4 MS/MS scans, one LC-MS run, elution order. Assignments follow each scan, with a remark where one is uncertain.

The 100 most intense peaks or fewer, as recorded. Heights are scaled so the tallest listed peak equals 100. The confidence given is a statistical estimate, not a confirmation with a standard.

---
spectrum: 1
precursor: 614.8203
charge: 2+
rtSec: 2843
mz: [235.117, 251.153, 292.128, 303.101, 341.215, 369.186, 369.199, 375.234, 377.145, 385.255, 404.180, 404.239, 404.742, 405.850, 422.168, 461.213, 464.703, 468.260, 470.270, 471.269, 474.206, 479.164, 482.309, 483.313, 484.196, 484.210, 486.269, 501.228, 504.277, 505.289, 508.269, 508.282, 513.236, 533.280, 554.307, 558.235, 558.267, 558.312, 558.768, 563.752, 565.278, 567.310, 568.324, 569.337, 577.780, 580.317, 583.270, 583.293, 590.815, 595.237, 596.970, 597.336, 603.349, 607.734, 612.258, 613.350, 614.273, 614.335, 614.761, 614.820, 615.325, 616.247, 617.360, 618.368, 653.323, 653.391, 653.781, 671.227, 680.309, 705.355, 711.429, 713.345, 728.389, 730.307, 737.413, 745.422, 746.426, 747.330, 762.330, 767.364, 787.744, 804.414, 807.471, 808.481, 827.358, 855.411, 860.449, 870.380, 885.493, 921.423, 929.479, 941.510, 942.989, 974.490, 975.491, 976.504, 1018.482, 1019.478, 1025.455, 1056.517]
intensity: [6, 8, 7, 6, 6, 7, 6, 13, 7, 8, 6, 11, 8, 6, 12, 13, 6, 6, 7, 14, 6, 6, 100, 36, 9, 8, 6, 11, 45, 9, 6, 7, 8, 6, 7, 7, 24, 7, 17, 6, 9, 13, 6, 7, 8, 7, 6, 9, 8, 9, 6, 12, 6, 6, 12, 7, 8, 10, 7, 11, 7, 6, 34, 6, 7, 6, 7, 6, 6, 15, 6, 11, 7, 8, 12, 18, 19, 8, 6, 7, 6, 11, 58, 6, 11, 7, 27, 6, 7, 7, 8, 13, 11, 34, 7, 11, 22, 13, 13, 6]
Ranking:
* YSGNPLDPPLR (prob. 75%)
* none of these (prob. 25%)
Marked peaks:
385.26 y3
404.24 y7++
404.74 y7++ iso1
422.17 b4
482.31 y4
483.31 y4 iso1
597.34 y5
614.82 prec++
615.33 prec++ iso1
730.31 b7-NH3
747.33 b7
807.47 y7
808.48 y7 iso1
827.36 b8-NH3

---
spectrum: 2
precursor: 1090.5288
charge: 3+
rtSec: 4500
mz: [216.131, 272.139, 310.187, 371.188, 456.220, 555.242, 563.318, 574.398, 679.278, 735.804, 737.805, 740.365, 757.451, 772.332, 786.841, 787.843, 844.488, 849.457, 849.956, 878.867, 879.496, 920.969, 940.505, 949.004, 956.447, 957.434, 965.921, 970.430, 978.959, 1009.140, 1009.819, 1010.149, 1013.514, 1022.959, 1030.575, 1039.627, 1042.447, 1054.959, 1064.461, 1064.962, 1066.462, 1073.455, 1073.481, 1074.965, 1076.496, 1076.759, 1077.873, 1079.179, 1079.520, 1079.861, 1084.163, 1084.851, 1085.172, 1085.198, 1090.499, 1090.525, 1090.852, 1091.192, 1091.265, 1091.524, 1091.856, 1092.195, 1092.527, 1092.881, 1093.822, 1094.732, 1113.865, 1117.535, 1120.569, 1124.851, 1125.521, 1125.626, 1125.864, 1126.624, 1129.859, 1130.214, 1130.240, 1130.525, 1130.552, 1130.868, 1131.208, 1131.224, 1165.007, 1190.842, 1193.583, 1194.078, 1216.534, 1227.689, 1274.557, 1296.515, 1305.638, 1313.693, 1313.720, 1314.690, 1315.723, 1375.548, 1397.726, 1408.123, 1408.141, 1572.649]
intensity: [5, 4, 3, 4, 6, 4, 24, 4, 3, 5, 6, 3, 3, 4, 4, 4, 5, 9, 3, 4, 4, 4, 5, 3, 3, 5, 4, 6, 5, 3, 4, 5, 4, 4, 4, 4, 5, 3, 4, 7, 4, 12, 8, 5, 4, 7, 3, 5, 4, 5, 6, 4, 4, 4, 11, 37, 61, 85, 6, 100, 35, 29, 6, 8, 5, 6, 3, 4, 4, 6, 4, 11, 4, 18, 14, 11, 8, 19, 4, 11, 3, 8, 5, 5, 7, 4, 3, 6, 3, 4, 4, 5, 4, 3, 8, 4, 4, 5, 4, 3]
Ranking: unknown

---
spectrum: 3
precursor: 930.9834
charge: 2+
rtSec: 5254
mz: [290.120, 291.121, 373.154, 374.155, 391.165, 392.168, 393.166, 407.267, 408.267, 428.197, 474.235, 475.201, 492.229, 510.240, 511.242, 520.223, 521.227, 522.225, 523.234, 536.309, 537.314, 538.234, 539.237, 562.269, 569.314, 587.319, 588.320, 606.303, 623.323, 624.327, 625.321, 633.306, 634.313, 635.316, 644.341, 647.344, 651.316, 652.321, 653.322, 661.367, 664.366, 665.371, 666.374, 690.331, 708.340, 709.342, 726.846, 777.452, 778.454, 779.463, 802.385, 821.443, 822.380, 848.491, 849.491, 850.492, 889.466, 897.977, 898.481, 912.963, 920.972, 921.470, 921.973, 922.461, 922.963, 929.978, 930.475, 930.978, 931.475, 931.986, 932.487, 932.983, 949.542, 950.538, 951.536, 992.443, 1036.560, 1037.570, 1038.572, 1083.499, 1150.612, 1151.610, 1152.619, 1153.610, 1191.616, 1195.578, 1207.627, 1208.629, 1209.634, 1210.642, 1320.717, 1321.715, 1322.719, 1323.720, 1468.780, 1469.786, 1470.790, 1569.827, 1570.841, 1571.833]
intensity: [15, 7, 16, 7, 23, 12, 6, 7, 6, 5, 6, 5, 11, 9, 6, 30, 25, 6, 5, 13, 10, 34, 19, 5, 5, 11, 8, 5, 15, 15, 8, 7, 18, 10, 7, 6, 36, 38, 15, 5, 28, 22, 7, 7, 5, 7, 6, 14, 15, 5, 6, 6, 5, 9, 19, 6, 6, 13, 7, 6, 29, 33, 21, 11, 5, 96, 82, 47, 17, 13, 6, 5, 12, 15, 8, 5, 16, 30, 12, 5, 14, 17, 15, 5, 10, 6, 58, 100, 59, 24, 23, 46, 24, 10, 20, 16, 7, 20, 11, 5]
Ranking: unidentified
A peptide near this m/z would explain some peaks: MSATFIGNSTAIQELFK/2 at m/z 929.47, with b3 290.12, b4 391.17, y3 407.27, y4 536.31, b5 538.23, b6 651.32, y5 664.37, b7 708.34, y6 777.45, b8 822.38, y7 848.49, y9 1036.56, y10 1150.61, y11 1207.63, y12 1320.72

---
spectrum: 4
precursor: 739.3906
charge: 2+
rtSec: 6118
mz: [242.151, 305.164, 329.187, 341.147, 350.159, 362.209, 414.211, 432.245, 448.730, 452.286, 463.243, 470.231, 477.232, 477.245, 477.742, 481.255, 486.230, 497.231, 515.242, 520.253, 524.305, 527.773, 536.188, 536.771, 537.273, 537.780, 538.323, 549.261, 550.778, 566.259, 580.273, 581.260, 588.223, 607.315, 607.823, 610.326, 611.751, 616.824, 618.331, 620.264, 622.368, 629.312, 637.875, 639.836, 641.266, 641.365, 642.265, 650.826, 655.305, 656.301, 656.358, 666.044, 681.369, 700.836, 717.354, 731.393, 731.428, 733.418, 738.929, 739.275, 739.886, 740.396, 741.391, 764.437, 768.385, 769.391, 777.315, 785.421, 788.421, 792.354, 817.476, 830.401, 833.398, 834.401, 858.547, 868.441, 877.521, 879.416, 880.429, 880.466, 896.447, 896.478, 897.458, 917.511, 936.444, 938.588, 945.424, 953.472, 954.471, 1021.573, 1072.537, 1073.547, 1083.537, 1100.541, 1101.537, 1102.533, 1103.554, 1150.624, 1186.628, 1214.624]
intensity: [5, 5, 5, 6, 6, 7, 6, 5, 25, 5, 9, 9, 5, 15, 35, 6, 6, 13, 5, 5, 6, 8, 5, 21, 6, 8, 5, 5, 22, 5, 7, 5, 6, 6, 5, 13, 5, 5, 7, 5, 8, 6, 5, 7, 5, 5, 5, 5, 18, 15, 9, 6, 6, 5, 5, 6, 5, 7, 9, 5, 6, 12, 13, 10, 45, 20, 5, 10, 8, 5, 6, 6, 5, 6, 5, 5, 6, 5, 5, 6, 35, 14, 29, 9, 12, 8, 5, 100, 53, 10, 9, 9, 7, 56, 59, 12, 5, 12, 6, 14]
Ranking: no peptide assigned

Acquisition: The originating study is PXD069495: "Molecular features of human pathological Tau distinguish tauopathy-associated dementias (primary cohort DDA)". Organism(s): Homo sapiens. Pathological Tau was isolated from post-mortem brains of people with different tauopathies (Alzheimer disease, familial AD, chronic traumatic encephalopathy, corticobasal degeneration, Pick's disease, progressive supranuclear palsy, dementia with Lewy bodies) and healthy controls to map disease-specific post-translational modifications. This subset holds data-dependent acquisition runs of sarkosyl-insoluble Tau fractions from Alzheimer disease and chronic traumatic encephalopathy cases. Recorded for this sample: material: cerebral cortex; clinical group: chronic traumatic encephalopathy; extract: sarkosyl-insoluble fraction. Peptides were generated by digestion with trypsin. The spectra were recorded on timsTOF Pro.